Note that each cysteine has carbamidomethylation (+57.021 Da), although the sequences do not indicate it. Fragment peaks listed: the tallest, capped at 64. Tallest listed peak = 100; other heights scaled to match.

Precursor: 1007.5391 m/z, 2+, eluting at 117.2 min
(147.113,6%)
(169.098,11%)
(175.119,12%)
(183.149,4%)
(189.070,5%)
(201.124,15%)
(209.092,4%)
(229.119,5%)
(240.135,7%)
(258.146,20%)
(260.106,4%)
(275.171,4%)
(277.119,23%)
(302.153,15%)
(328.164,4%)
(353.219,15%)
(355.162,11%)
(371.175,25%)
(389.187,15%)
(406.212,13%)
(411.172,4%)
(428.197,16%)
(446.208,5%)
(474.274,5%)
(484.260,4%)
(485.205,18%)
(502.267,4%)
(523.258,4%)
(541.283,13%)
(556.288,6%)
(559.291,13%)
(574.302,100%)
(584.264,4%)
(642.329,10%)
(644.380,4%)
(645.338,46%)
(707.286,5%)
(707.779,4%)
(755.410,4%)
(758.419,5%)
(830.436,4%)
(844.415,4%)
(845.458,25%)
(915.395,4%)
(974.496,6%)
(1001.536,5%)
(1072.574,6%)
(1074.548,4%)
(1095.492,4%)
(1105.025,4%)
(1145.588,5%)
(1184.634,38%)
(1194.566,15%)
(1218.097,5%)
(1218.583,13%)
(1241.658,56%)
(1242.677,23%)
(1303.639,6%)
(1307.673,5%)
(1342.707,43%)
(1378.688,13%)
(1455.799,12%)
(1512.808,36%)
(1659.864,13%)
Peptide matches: {"MGISLGLTGPLESIAPAMQK": "99%"}
PTMs: none
Error: -0.1 ppm
Bond coverage: 16 of 19
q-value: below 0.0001
Source protein: Amino acid/amide ABC transporter substrate-binding protein, HAAT family (Pden_3932, A1B904)
Residues: 25-44
Species: Paracoccus denitrificans
Stretches of unproven order: M1-G2, P10-L11, P16-A17
Matched peaks: 147.11 y1, 169.10 int(AP), 189.07 b2, 201.12 int(IS), 240.14 int(APA), 258.15 y2-NH3, 260.11 int(MQ), 275.17 y2, 302.15 b3, 353.22 int(IAPA), 371.18 b4-H2O, 389.19 b4, 406.21 y3, 428.20 int(PAMQ), 474.27 a5, 484.26 b5-H2O, 502.27 b5, 541.28 b6-H2O, 559.29 b6, 574.30 y5, 645.34 y6, 755.41 b8-H2O, 758.42 y7, 830.44 b9, 845.46 y8, 974.50 y9, 1184.63 y11, 1241.66 y12, 1342.71 y13, 1455.80 y14, 1512.81 y15

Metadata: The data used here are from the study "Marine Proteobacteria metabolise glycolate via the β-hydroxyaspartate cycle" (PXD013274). Source species: Paracoccus denitrificans PD1222. Sample details: strain: PD1222; material: cells; time: mid-exponential phase; extract: SDS lysate, tryptic peptides (SP3). Proteins were cut into peptides with trypsin. Instrument for these spectra: Q Exactive.